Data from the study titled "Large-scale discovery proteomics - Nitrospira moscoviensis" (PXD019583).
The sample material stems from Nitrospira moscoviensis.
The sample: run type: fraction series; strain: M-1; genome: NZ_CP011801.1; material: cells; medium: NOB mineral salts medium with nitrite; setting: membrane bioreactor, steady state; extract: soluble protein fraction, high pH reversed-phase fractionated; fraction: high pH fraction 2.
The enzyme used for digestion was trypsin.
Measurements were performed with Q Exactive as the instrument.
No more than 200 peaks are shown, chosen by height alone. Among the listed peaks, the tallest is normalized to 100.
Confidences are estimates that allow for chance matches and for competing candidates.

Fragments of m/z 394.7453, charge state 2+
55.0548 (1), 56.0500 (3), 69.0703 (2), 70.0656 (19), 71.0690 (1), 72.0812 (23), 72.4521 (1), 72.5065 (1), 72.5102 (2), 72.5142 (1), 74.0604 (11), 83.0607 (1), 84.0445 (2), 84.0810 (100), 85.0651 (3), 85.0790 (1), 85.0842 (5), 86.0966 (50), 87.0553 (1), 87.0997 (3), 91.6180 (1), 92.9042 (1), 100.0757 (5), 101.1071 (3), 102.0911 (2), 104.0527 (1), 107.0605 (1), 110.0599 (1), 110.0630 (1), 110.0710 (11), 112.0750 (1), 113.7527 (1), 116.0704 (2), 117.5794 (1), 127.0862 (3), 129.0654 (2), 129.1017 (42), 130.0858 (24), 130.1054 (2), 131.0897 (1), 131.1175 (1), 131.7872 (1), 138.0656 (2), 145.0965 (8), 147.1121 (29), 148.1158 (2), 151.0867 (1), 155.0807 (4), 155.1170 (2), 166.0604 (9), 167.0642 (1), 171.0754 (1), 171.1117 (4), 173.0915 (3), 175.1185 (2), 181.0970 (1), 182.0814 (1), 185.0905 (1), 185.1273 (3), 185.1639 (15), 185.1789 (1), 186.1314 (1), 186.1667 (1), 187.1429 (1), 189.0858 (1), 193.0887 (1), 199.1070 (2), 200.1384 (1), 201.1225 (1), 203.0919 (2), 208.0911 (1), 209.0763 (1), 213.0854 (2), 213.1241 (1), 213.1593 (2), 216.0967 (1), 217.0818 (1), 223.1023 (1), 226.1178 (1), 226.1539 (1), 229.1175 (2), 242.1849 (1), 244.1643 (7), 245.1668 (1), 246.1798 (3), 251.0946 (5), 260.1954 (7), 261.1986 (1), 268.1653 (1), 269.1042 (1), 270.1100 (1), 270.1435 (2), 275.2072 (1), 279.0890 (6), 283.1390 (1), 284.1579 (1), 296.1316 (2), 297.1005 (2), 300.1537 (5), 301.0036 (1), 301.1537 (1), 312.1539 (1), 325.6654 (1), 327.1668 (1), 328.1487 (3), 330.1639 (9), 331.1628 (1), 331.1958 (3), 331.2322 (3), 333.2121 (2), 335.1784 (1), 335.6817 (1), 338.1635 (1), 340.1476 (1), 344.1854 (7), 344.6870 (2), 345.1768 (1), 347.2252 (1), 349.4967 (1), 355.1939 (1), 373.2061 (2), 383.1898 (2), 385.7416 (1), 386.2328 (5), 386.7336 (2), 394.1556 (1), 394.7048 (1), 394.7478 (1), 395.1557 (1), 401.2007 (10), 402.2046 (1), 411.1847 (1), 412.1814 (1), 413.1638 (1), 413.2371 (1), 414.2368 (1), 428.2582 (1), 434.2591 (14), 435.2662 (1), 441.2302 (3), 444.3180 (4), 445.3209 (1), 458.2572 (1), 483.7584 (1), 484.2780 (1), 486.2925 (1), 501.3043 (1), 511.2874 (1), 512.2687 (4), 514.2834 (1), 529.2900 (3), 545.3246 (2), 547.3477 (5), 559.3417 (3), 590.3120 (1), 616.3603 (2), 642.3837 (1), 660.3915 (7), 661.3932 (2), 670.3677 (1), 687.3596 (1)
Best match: KTDLAIK
P(correct): 99%
Competing matches: n/a
Formula: C35H65N9O11
Monoisotopic mass: 787.4804 Da
Precursor mass error: -5.5 ppm
Intensity explained: 57%
Backbone bonds with an ion: 6 of 6
Taxon: Nitrospira moscoviensis
Stretches of unproven order: none
Interpreted peaks:
immonium T: 74.0604
immonium K-NH3: 84.0810
immonium K-NH3 isotope: 85.0842
immonium L/I: 86.0966
immonium L/I isotope: 87.0997
a_1: 101.1071
y_1-H2O: 129.1017
y_1-NH3: 130.0858
y_1-H2O isotope: 130.1054
y_1-NH3 isotope: 131.0897
y_1: 147.1121
y_1 isotope: 148.1158
b_2-NH3: 213.1241
y_2-H2O: 242.1849
y_2: 260.1954
y_2 isotope: 261.1986
internal DLA: 300.1537
internal DLA isotope: 301.1537
internal TDL-H2O: 312.1539
b_3-H2O: 327.1668
b_3-NH3: 328.1487
internal TDL: 330.1639
y_3: 331.2322
b_3: 345.1768
prec-H2O++: 385.7416
prec-NH3++: 386.2328
prec-NH3++ isotope: 386.7336
prec++: 394.7478
internal TDLA: 401.2007
internal TDLA isotope: 402.2046
internal DLAI: 413.2371
b_4-NH3: 441.2302
y_4: 444.3180
y_4 isotope: 445.3209
b_4: 458.2572
a_5: 501.3043
b_5-H2O: 511.2874
b_5-NH3: 512.2687
b_5: 529.2900
y_5: 559.3417
b_6: 642.3837
y_6: 660.3915
y_6 isotope: 661.3932